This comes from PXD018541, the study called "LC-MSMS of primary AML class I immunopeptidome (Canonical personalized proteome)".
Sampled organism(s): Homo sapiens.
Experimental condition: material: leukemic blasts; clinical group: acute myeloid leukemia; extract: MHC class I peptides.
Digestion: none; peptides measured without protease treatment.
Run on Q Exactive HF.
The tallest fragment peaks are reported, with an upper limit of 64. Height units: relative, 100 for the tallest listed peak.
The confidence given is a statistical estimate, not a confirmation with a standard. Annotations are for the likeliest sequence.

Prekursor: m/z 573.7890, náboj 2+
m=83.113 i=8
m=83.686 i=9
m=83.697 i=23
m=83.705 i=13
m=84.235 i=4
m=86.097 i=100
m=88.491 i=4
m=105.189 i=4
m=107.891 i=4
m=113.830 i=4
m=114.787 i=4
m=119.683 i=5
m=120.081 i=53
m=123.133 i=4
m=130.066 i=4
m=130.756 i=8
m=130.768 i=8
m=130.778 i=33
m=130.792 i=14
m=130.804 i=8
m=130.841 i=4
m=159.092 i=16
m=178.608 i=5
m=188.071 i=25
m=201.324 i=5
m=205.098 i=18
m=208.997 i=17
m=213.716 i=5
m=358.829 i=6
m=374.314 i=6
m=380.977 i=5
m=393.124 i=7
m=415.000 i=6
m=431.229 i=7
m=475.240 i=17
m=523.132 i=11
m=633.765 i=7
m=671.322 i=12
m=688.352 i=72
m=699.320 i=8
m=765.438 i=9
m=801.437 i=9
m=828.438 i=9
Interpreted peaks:
mz,ion
205.098,y(1)
475.240,y(3)
688.352,y(5)
801.437,y(6)
828.438,b(7)
671.322,y(5)-NH3
86.097,immonium L/I
120.081,immonium F
159.092,immonium W
Peptide call: [-17.0265]-QSFLNVRNW (99%)
Modified residues: cyclisation to pyroglutamate on the N-terminus | Formula: C53H75N15O14 | Monoisotopic mass: 1145.5618 Da | Cleavages seen: 5 of 8 | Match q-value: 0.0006 | Precursor neutral mass: 1145.563 Da